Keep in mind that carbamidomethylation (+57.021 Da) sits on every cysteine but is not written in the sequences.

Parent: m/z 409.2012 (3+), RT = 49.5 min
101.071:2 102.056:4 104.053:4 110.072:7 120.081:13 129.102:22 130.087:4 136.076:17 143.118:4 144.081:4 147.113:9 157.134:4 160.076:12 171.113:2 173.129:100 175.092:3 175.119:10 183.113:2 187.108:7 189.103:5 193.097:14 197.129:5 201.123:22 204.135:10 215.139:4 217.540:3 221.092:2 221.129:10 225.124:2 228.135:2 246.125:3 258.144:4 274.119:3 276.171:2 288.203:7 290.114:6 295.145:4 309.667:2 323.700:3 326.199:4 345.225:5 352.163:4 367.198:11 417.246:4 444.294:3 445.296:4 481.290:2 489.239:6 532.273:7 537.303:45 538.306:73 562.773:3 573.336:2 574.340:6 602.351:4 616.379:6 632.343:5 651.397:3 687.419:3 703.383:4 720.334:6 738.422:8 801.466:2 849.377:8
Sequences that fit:
* TFKEGMDELR | 0.90
Modified residues: none; Elemental formula: C52H84N14O18S; Precursor mass error: +0.7 ppm; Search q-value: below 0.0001; From protein: Coiled-coil domain-containing protein 186 (Ccdc186, Q8C9S4); Protein positions: 509-518; Neutral mass: 1224.582 Da
Fragment assignments: 102.056 -> Imm-E | 104.053 -> Imm-M | 120.081 -> Imm-F | 175.119 -> y1 | 221.129 -> a2 | 288.203 -> y2 | 417.246 -> y3 | 489.239 -> y8++ | 532.273 -> y4 | 562.773 -> y9++ | 720.334 -> y6 | 849.377 -> y7

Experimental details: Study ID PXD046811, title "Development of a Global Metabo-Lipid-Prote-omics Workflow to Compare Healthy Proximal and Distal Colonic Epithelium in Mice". Species of origin: Mus musculus. Recorded for this sample: genotype: wild type; health: healthy. The proteins had been digested by trypsin. Instrument: Q Exactive HF-X; fragmentation: HCD.